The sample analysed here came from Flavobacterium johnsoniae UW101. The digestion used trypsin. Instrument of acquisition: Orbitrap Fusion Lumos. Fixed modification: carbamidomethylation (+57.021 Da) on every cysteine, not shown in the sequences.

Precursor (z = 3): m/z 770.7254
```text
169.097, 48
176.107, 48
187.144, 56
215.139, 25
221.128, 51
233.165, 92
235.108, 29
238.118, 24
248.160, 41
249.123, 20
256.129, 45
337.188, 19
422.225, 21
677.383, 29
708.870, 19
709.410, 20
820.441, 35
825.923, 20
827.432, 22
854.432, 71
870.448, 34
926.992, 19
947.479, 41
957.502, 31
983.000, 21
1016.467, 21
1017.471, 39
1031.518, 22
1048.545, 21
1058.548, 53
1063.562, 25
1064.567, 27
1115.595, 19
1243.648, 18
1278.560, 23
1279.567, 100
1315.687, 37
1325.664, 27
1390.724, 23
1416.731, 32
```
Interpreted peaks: 709.410 [y6+], 1115.595 [y9+ +YKD], 1243.648 [y10+ +Q], 1390.724 [y11+ +F], 870.448 [y14++ +SYV], 926.992 [y15++ +L]
Match: NTNGALSYVFQYKDHLGNIR
How sure: probable
Modifications: none; Formula: C103H156N30O31; Monoisotopic mass: 2309.1553 Da; Mass error: -0.4 ppm; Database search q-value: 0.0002; Neutral mass: 2309.154 Da